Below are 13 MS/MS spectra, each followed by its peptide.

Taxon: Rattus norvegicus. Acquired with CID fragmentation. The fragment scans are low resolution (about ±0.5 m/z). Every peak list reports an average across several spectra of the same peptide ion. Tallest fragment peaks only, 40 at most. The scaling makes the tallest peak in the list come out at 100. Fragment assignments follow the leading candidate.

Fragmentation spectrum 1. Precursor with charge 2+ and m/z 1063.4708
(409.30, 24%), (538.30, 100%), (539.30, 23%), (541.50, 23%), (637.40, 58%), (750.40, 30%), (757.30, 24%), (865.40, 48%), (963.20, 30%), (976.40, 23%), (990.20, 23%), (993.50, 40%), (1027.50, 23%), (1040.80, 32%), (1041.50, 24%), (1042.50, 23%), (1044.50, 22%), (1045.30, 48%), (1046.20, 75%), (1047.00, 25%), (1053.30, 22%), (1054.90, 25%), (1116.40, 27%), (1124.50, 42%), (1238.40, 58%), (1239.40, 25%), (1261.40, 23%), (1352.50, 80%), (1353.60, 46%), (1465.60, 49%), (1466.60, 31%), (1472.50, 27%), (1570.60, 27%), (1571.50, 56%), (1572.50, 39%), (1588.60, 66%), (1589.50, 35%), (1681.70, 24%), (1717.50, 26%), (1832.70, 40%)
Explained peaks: y3 at 409.30, y4 at 538.30, y5 at 637.40, y6 at 750.40, y7 at 865.40, y8 at 993.50, y9 at 1124.50, y10 at 1238.40, y11 at 1352.50, y12 at 1465.60, y14 at 1681.70, y16^2 at 963.20, b11 at 1261.40, b14 at 1588.60, b15 at 1717.50, b16 at 1832.70, y8-17 at 976.40, b7-17 at 757.30, b10-17 at 1116.40, b13-17 at 1472.50, b14-18 at 1570.60, y4 13C at 539.30, y10 13C at 1239.40, y11 13C at 1353.60, y12 13C at 1466.60, b14 13C at 1589.50
Suggested sequence: NSQDSELNNMQDLVEDFK
Conf.: 0.99
Other candidates: n/a
Backbone bonds with an ion: 13 of 17

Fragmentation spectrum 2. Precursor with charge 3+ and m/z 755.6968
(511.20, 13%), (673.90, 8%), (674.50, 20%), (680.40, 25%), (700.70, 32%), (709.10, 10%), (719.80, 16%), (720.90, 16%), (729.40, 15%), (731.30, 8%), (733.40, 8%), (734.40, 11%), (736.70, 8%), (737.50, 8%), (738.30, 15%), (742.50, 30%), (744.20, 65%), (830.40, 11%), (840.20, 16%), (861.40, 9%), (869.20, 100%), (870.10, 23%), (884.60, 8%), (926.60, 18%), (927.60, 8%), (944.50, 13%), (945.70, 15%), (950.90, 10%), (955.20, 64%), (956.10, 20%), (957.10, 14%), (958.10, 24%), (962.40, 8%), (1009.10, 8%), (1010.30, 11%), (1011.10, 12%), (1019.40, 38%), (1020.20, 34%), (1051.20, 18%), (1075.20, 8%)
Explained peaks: y5 at 731.30, y6 at 830.40, y14^2 at 869.20, y15^2 at 926.60, y16^2 at 955.20, y17^2 at 1019.40, b5-18 at 511.20, b9-18 at 962.40, b16-18^2 at 884.60, b17-18^2 at 958.10, b18-18^2 at 1051.20
Suggested sequence: QVEGDGC(+57.02)SFITQLVNHFWK
Conf.: 0.90
Other candidates: n/a
Backbone bonds with an ion: 6 of 18

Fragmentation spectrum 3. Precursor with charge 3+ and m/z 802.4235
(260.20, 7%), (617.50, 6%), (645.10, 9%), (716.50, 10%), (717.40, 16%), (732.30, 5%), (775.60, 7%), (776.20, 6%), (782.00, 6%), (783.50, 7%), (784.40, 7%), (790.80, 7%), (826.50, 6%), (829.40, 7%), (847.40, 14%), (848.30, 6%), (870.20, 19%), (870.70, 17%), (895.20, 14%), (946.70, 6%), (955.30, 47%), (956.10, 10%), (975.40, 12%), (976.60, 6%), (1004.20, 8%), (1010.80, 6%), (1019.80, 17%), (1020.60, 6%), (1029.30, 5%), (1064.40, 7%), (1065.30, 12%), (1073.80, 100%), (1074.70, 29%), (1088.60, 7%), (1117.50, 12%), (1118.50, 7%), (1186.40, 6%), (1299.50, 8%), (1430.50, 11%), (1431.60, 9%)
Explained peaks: y2 at 260.20, y5 at 617.50, y6 at 732.30, y7 at 847.40, y8 at 975.40, y9 at 1088.60, y11^2 at 645.10, y14^2 at 826.50, y15^2 at 870.20, y17^2 at 955.30, y18^2 at 1019.80, b10 at 1117.50, b13 at 1430.50, b16^2 at 895.20, b19^2 at 1073.80, y7-18 at 829.40, b12-18 at 1299.50, b19-18^2 at 1064.40, b19-17^2 at 1065.30, y7 13C at 848.30, y8 13C at 976.60, b10 13C at 1118.50, b13 13C at 1431.60
Suggested sequence: Q(-17.03)QQEGLSHLISIIKDDLEDIK
Conf.: 0.99
Other candidates: n/a
Backbone bonds with an ion: 11 of 20

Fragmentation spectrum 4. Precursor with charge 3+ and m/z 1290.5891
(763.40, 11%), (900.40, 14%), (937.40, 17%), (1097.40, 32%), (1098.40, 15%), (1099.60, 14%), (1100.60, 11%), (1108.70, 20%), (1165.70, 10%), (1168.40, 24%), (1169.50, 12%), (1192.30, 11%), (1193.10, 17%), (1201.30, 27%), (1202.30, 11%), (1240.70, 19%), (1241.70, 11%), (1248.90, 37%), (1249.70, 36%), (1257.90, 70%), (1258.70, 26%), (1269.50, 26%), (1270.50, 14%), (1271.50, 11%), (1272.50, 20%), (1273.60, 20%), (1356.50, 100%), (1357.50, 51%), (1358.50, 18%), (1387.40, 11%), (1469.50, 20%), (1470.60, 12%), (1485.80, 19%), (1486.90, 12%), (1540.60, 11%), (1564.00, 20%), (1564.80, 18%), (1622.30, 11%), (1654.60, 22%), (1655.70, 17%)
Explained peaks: y6 at 763.40, y8 at 937.40, y9 at 1097.40, y10 at 1168.40, y11 at 1269.50, y12 at 1356.50, y13 at 1469.50, y14 at 1540.60, y15 at 1654.60, y26^2 at 1485.80, y27^2 at 1564.00, b7 at 900.40, b18^2 at 1108.70, b19^2 at 1165.70, b20^2 at 1201.30, b21^2 at 1257.90, b24^2 at 1387.40, y22-18^2 at 1272.50, b21-18^2 or b21-17^2 at 1248.90, y9 13C at 1098.40, y10 13C at 1169.50, y11 13C at 1270.50, y12 13C at 1357.50, y13 13C at 1470.60, y15 13C at 1655.70
Suggested sequence: TNNWLDRPPTLMEQYNEINAISTAC(+57.02)SSGLEEC(+57.02)R
Conf.: 0.90
Other candidates: n/a
Backbone bonds with an ion: 11 of 32

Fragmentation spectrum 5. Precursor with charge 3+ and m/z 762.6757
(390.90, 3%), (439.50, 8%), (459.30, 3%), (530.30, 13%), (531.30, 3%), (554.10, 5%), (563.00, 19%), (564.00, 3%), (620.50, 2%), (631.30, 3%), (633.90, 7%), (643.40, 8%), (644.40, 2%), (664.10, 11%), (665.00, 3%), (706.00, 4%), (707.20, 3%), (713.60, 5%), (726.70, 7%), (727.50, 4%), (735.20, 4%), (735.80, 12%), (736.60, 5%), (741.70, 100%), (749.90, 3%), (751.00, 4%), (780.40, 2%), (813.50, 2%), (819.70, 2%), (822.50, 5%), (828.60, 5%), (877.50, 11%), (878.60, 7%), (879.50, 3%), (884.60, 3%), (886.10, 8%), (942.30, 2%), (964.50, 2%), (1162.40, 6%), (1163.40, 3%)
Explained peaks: y4 at 459.30, y5 at 530.30, y6 at 643.40, y7 at 780.40, y8 at 877.50, y8^2 at 439.50, y9 at 964.50, y10^2 at 563.00, y11^2 at 620.50, y12^2 at 664.10, y15^2 at 828.60, y16^2 at 886.10, b5 at 631.30, b10 at 1162.40, b14^2 at 822.50, b8-18 at 942.30, y5 13C at 531.30, y6 13C at 644.40, y8 13C at 878.60, b10 13C at 1163.40
Suggested sequence: Q(-17.03)M(+15.99)EKDETVSDC(+57.02)SPHIANIGR
Conf.: 0.99
Other candidates: n/a
Backbone bonds with an ion: 11 of 19

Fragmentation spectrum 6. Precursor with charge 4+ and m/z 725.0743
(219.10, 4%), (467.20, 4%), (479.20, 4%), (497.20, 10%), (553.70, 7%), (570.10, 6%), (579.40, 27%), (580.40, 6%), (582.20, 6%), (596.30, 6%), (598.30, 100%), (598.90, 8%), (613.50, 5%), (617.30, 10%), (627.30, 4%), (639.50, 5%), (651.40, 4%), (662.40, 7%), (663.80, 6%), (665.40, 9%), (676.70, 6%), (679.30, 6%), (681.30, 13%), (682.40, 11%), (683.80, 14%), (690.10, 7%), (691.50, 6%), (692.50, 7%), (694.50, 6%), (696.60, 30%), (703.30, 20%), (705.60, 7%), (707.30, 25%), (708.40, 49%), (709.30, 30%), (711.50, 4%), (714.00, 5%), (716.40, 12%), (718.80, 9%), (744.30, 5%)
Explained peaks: y13^2 at 617.30, b9-18 at 651.40, b10-18 at 708.40, b21-17^2 or b21-18^2 at 718.80
Suggested sequence: RAAGAAGGGGGEGGGGGGGAANPAGGDSAVAGDEER
Conf.: 0.90
Other candidates: n/a
Backbone bonds with an ion: 1 of 35

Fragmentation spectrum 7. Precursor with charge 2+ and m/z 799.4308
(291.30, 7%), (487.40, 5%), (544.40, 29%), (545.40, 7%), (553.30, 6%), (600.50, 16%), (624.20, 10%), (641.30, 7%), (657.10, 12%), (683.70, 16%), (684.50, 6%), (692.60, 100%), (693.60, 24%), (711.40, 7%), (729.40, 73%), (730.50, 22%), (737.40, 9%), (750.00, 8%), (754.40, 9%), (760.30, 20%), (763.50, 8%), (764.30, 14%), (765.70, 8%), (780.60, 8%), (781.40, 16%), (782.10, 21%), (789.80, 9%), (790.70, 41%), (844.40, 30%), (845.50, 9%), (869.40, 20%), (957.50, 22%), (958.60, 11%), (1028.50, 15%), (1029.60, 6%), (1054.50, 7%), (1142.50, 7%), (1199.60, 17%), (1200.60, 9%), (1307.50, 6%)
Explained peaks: y3 at 291.30, y5 at 487.40, y6 at 544.40, y8 at 729.40, y9 at 844.40, y10 at 957.50, y11 at 1028.50, y12 at 1142.50, y13 at 1199.60, y13^2 at 600.50, y14^2 at 657.10, y15^2 at 692.60, y16^2 at 750.00, b7 at 641.30, b8 at 754.40, b9 at 869.40, b11 at 1054.50, b14 at 1307.50, y8-18 at 711.40, b6-17 at 553.30, b7-17 at 624.20, b8-17 at 737.40, precursor-18^2 at 790.70, y6 13C at 545.40, y8 13C at 730.50, y9 13C at 845.50, y10 13C at 958.60, y11 13C at 1029.60, y13 13C at 1200.60
Suggested sequence: VDALGNAIDGKGPVGSK
Conf.: 0.99
Other candidates: n/a
Backbone bonds with an ion: 12 of 16

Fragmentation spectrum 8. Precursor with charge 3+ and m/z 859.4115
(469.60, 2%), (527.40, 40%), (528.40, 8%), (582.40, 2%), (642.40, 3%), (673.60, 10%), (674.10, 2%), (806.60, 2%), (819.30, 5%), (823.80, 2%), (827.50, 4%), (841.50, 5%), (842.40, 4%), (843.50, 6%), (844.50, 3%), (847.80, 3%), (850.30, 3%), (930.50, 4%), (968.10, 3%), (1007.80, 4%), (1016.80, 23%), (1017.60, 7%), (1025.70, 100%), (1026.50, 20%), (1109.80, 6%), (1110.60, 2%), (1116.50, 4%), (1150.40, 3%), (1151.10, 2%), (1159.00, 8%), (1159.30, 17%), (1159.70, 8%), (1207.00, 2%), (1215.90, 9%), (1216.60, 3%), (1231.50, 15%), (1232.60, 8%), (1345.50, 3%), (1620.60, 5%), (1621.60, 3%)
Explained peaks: y5 at 527.40, y6 at 642.40, y8 at 827.50, y14^2 at 823.80, b5 at 582.40, b8 at 843.50, b9 at 930.50, b10 at 1116.50, b14 at 1620.60, b17^2 at 968.10, b18^2 at 1025.70, b21^2 at 1159.30, b22^2 at 1215.90, y12^2 or b12^2 at 673.60, b18-18^2 or b18-17^2 at 1016.80, y11 or b11 at 1231.50, y5 13C at 528.40, b8 13C at 844.50, b14 13C at 1621.60
Suggested sequence: RPSQLGGFSWDNC(+57.02)DEGKDPAVIK
Conf.: 0.99
Other candidates: n/a
Backbone bonds with an ion: 10 of 22

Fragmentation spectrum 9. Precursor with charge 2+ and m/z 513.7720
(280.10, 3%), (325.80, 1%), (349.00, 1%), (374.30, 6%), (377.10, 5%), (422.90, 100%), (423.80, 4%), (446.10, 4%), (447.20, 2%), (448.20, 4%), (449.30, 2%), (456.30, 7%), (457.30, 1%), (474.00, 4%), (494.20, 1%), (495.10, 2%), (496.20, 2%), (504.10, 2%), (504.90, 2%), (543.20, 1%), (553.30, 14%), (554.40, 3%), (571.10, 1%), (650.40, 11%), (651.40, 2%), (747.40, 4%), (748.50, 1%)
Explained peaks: y5 at 553.30, y6 at 650.40, y7^2 at 374.30, y8^2 at 422.90, b3 at 280.10, b4 at 377.10, y5 13C at 554.40
Suggested sequence: Q(-17.03)APPPPPPSR
Conf.: 0.99
Other candidates: n/a
Backbone bonds with an ion: 4 of 9

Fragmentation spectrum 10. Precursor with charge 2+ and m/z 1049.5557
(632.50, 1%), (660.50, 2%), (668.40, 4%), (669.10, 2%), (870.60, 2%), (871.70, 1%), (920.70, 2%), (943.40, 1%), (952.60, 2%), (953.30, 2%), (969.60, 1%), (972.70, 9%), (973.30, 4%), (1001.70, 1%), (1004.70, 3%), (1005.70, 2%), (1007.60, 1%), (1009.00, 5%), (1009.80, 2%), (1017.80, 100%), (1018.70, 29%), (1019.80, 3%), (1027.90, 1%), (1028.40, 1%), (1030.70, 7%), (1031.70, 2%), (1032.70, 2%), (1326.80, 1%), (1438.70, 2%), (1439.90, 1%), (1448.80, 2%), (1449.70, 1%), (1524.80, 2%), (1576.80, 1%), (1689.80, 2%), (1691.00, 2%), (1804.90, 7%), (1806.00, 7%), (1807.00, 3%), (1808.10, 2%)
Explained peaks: y17^2 at 952.60, b7 at 660.50, b9 at 870.60, b10 at 1017.80, b14 at 1448.80, b16 at 1689.80, b17 at 1804.90, b10 13C at 1018.70, b14 13C at 1449.70, b16 13C at 1691.00, b17 13C at 1806.00
Suggested sequence: PPGPTPLPIFGNFLQIDM(+15.99)K
Conf.: 0.90
Other candidates: n/a
Backbone bonds with an ion: 7 of 18

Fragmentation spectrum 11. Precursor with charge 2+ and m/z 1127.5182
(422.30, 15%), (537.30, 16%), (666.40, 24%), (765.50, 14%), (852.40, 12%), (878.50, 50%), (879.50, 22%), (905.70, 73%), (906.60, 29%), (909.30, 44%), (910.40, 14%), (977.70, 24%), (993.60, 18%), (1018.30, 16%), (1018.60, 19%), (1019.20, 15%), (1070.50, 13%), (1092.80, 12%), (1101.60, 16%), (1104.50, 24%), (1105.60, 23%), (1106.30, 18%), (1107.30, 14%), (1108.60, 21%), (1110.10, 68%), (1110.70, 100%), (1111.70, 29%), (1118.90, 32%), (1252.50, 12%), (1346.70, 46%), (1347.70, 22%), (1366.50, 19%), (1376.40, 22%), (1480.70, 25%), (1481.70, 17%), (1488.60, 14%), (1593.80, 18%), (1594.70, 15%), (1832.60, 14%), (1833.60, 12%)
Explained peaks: y3 at 422.30, y4 at 537.30, y5 at 666.40, y6 at 765.50, y7 at 878.50, y8 at 993.60, y10 at 1252.50, y11 at 1366.50, y12 at 1480.70, y13 at 1593.80, y15^2 at 905.70, y18^2 at 1070.50, b12 at 1376.40, b16 at 1832.60, y9-17 at 1104.50, precursor-18^2 at 1118.90, y7 13C at 879.50, y12 13C at 1481.70, y13 13C at 1594.70, b16 13C at 1833.60
Suggested sequence: NSQDSELNNMQDLVEDFKK
Conf.: 0.99
Other candidates: n/a
Backbone bonds with an ion: 12 of 18

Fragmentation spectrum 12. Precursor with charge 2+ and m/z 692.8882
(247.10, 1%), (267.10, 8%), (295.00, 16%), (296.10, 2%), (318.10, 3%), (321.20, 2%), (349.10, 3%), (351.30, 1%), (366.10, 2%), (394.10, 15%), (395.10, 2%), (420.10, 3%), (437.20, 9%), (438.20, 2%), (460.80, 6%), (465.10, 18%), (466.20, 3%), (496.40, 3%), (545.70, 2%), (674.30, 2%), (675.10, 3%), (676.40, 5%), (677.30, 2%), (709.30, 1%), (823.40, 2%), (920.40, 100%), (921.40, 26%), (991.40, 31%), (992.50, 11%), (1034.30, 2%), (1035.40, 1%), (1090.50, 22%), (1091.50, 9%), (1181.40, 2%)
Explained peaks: y8 at 920.40, y8^2 at 460.80, b4 at 465.10, b9 at 992.50, a4 at 437.20, b4 13C at 466.20, y8 13C at 921.40
Suggested sequence: TLHLPIM(+15.99)GLVM(+15.99)K
Conf.: 0.90
Other candidates: n/a
Backbone bonds with an ion: 2 of 11

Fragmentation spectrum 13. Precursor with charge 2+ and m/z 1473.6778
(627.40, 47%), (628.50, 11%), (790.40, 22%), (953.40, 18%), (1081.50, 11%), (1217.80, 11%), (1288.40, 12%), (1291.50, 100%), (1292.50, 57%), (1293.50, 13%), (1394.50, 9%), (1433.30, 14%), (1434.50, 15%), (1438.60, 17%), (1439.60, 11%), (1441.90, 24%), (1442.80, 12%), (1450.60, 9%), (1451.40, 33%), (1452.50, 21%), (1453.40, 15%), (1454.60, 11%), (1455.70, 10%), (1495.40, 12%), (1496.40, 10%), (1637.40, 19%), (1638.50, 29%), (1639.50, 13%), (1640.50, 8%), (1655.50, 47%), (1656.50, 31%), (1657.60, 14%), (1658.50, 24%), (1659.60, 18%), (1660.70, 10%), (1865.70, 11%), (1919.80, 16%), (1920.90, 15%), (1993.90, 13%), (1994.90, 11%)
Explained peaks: y5 at 627.40, y6 at 790.40, y7 at 953.40, y8 at 1081.50, y10 at 1291.50, y11 at 1438.60, y12 at 1495.40, y13 at 1658.50, y16 at 1919.80, y20^2 at 1217.80, b12 at 1288.40, b13 at 1451.40, b15 at 1655.50, b17 at 1865.70, b18 at 1993.90, b13-17 at 1434.50, b15-17 at 1638.50, y5 13C at 628.50, y10 13C at 1292.50, y11 13C at 1439.60, b13 13C at 1452.50, y12 13C at 1496.40, b15-17 13C at 1639.50, b15 13C at 1656.50, y13 13C at 1659.60, y16 13C at 1920.90, b18 13C at 1994.90
Suggested sequence: VGNIEYFGM(+15.99)GGFYGFPLQYYPYYGK
Conf.: 0.90
Other candidates: n/a
Backbone bonds with an ion: 10 of 24